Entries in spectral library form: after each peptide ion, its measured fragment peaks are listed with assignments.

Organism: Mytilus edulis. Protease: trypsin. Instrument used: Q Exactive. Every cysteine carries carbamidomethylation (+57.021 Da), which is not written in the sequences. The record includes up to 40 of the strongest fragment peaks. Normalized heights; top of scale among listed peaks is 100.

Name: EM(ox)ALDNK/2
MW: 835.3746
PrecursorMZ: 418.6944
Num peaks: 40
70.066 7
72.081 12
74.061 12
84.045 24 imm. E-H2O
84.081 43 imm. K-NH3
86.097 41 imm. L/I
88.040 6 imm. D
102.055 19 a1+
110.072 14
129.102 85 y1-H2O+
130.086 17 y1-NH3+
139.087 8
147.113 26 y1+
157.133 14 internal AL-CO
167.081 62
178.050 9
185.092 9
185.128 12 internal AL
195.076 100
196.060 21
209.092 9
213.087 16 b2-CH4SO+
226.118 20
231.079 9
238.118 13
244.128 17 y2-NH3+
259.074 68 b2-H2O+
261.155 65 y2+
266.113 15
277.086 7 b2+
300.154 8 internal ALD
322.176 9
323.135 14
330.111 35 b3-H2O+
351.202 8
359.154 9 y3-NH3+
376.182 45 y3+
377.689 11
489.266 21 y4+
560.303 60 y5+
Conf.: 99%

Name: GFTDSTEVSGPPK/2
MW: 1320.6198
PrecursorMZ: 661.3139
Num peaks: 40
101.071 12
102.055 24 imm. E
110.071 28
120.080 67 imm. F
127.086 7 internal GP-CO
129.102 100 y1-H2O+
130.085 15 y1-NH3+
133.042 13
136.075 32
147.112 31 y1+
155.081 6 internal GP
159.076 6
159.091 12
173.128 17
175.118 16
177.102 62 a2+
187.070 6
189.087 16 internal ST
201.122 22
205.097 33 b2+
217.081 14 internal TD
240.133 13
244.164 20 y2+
260.198 10
341.217 45 y3+
347.227 15
383.227 15
398.239 22 y4+
401.241 6
485.270 36 y5+
584.338 21 y6+
713.377 19 y7+
761.365 6
814.424 18 y8+
864.409 6
901.461 38 y9+
907.432 6
924.433 17
1016.485 29 y10+
1117.527 15 y11+
Conf.: 99%

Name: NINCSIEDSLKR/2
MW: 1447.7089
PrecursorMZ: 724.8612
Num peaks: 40
101.071 8
102.055 7 imm. E
110.071 8
120.081 16
129.102 27
130.086 8
132.077 12
136.076 10
141.102 12
147.112 13
155.118 16
169.133 8
175.119 27 y1+
183.112 15
197.127 9
200.139 100 a2+
212.103 13
228.134 31 b2+
230.112 8
240.097 7
248.159 8
275.080 12 internal NC
342.176 11 b3+
440.259 7
503.329 41 y4+
550.282 8
554.277 8 y9++
575.302 7
611.296 10 y10++
618.353 18 y5+
680.332 8
729.384 8 y6-H2O+
747.397 39 y6+
860.484 27 y7+
876.420 8
947.514 57 y8+
958.467 9
1107.544 38 y9+
1204.562 17 y10-NH3+
1221.587 81 y10+
Conf.: 99%

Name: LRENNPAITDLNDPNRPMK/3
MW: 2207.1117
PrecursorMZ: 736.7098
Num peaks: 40
202.082 30
273.155 20
310.175 38
314.164 9 b5++
362.690 25 b6++
371.704 23 y6++
384.210 9
398.209 15 b7++
425.202 25
524.270 19
570.214 8
614.307 17
627.319 88 b5+
725.375 9 y6-NH3+
738.361 13
742.402 100 y6+
748.351 10
767.417 19 a7+
795.409 64 b7+
857.421 10 y7+
878.426 13
880.495 16 a8+
908.498 22 b8+
942.414 13
971.472 29 y8+
992.462 11
1027.499 14
1056.464 13
1084.551 14 y9+
1107.504 15
1117.576 11
1124.565 45 b10+
1171.483 21
1172.498 21
1199.584 16 y10+
1232.607 30
1300.631 27 y11+
1345.703 11
1413.711 11 y12+
1466.729 18 b13+
Conf.: 99%